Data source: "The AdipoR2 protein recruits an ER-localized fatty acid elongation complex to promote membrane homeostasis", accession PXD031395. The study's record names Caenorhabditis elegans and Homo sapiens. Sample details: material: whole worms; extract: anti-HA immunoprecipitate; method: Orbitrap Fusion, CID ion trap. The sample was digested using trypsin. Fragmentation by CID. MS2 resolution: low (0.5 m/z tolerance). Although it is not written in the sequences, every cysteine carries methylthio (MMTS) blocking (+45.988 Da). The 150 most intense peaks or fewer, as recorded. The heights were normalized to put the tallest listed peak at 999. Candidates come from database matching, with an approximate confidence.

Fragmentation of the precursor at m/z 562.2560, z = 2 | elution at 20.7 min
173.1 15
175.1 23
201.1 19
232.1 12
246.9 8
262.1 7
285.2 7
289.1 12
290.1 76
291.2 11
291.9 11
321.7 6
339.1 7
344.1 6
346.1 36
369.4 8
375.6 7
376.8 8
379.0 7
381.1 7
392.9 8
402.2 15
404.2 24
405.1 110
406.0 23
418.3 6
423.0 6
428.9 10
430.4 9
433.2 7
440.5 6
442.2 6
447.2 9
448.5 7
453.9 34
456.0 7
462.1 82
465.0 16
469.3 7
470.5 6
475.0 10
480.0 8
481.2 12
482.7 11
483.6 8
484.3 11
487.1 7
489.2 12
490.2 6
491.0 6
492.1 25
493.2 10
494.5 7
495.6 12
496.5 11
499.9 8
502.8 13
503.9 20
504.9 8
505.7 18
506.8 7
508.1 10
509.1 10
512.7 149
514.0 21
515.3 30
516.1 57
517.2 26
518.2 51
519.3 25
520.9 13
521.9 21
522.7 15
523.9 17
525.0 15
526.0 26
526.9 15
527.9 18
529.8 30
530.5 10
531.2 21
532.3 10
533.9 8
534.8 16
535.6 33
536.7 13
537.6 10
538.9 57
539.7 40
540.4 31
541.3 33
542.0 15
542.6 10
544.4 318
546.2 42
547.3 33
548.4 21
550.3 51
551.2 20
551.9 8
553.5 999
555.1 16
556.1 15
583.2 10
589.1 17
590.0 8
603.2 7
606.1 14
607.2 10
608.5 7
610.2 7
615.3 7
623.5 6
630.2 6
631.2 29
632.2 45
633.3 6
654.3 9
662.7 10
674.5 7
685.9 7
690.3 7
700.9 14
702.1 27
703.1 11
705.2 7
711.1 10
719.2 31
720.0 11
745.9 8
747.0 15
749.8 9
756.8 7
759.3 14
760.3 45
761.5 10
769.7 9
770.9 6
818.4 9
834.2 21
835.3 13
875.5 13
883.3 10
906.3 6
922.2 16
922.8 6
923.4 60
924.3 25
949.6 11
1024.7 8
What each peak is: 175.1: y1 +R; 290.1: y2 +D; 404.2: y3 +N; 632.2: y5 +DL; 719.2: y6 +S; 405.1: b3 +KEM[Oxidation]; 492.1: b4 +S; 834.2: b7 +DLN; 553.5: precursor-H2O++; 406.0: b3 13C; 493.2: b4 13C; 633.3: y5 13C; 720.0: y6 13C; 835.3: b7 13C
Match: KEM[Oxidation]SDLNDR, very strong
PTMs: oxidation on M3
Molecular formula: C43H74N14O19S
Theoretical neutral mass: 1122.4975 Da
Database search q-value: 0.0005
Protein's organism: Caenorhabditis elegans
Measured neutral mass: 1122.497 Da